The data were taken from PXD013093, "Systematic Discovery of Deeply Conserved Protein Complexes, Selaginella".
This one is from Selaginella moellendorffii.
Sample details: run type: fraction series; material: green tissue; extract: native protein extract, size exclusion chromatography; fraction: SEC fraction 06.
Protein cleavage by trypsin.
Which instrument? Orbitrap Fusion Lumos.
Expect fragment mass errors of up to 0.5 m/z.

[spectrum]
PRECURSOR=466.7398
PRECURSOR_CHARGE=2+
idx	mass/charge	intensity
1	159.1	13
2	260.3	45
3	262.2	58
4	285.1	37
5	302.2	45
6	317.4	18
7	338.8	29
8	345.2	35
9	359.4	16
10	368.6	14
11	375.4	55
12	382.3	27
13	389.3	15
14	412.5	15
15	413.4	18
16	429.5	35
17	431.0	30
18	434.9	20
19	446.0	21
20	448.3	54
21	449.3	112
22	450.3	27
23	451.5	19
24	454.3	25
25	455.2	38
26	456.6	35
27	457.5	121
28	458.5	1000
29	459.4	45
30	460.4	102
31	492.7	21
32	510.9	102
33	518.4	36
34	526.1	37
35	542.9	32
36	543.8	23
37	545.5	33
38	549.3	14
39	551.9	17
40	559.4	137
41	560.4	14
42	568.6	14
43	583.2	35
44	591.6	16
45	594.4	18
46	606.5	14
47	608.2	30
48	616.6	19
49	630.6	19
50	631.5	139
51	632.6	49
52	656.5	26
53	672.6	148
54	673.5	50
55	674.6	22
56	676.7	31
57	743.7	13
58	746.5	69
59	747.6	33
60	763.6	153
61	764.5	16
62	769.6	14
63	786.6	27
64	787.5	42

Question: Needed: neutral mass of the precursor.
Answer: In daltons, 931.465, from (m/z − 1.00728) × 2.

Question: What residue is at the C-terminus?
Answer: It is lysine (K).

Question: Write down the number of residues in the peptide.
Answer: 7 residues.

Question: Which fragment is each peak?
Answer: 260.3: y2 +LK; 518.4: y4 +EE; 631.5: y5 +I; 746.5: y6 +D; 302.2: b2 +WD; 632.6: y5 13C; 747.6: y6 13C

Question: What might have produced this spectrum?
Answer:
1. WDIEELK (prob. 99%)

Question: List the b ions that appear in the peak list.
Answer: b2.

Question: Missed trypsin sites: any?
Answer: No.

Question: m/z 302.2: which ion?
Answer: m/z 302.2 is b2: the first 2 residues (WD), charge 1+.

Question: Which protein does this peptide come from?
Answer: Carbamoyl phosphate synthase arginine-specific large chain, chloroplastic (SELMODRAFT_440891, D8RF71), residues 513 to 519; number of other genes with the same peptide: 1.